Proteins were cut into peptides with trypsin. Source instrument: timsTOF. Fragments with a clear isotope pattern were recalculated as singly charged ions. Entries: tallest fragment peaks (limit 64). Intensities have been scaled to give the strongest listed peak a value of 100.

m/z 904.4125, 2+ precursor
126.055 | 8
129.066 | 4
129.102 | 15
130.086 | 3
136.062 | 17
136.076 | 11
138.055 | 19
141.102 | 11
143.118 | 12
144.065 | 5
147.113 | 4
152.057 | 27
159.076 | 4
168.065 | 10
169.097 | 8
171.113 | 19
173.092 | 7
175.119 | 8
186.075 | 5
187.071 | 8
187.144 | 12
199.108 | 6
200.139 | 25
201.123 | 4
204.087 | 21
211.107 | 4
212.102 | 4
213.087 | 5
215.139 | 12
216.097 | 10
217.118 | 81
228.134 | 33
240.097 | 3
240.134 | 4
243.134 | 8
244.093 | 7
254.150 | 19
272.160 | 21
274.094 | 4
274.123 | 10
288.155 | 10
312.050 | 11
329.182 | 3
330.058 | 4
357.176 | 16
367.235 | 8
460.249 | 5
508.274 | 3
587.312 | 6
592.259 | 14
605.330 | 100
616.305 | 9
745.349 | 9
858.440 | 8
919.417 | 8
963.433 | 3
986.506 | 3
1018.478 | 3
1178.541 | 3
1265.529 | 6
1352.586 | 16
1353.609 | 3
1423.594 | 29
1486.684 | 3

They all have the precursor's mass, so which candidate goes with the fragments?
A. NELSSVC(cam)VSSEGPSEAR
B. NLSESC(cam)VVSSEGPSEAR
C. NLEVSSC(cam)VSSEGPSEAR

C, namely NLEVSSC(cam)VSSEGPSEAR.

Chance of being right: 0.99
Assigned peaks:
m/z 228.134: b2
m/z 200.139: a2
m/z 1352.586: y13
m/z 357.176: b3
m/z 745.349: y7
m/z 616.305: y6
m/z 175.119: y1
m/z 919.417: y9
m/z 1265.529: y12
m/z 211.107: b2-NH3
m/z 1018.478: y10
m/z 329.182: a3